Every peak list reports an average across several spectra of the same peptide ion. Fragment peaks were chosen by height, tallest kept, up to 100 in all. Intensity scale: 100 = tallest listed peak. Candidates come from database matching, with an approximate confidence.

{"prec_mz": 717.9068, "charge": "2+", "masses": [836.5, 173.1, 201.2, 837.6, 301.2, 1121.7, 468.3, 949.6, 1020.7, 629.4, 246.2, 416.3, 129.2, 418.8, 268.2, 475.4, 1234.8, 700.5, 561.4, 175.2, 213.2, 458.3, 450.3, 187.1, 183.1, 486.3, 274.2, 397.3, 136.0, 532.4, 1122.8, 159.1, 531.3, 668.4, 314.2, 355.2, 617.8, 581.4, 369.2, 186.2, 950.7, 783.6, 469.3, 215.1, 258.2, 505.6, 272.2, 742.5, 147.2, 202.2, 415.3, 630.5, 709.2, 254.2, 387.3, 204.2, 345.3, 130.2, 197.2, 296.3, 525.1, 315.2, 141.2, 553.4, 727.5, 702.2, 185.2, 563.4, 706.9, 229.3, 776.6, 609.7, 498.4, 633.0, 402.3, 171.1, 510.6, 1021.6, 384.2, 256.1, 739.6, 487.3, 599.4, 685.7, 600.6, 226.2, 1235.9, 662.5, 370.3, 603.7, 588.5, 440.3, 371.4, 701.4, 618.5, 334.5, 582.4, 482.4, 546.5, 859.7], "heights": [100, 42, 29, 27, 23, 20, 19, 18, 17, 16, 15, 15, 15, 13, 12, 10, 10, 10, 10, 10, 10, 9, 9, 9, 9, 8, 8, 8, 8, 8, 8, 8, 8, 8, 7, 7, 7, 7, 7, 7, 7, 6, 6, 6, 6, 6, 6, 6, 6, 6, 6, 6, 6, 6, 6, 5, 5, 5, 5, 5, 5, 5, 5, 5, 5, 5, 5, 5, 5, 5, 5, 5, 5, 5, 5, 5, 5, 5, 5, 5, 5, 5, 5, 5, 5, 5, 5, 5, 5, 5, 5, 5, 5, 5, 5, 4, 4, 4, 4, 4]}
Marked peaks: y1 +R at 175.2, y2 +V at 274.2, y3 +A at 345.3, y4 +A at 416.3, y5 +D at 531.3, y6 +H at 668.4, y8 +PA at 836.5, y8++ at 418.8, y9 +L at 949.6, y9++ at 475.4, y10 +A at 1020.7, y11 +T at 1121.7, y11++ at 561.4, y12 +L at 1234.8, b2 +TV at 201.2, b3 +L at 314.2, b4 +T at 415.3, b5 +A at 486.3, b6 +L at 599.4, b2-H2O at 183.1, b3-H2O at 296.3, b4-H2O at 397.3, b5-H2O at 468.3, a2 at 173.1, a4 at 387.3, a5 at 458.3, b5-H2O isotope at 469.3, y8 isotope at 837.6, y9 isotope at 950.7, y10 isotope at 1021.6, y11 isotope at 1122.8, y12 isotope at 1235.9
First choice: TVLTALPAHDAAVR - 0.99
Mods: none | Molecular formula: C63H107N19O19 | Calculated monoisotopic mass: 1433.7991 Da | Backbone bonds with an ion: 11 of 13 | Order taken from the database: T1-V2, P7-A8

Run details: Sample species: Zea mays. Fragmentation technique: HCD. The fragment scans are low resolution (about ±0.5 m/z).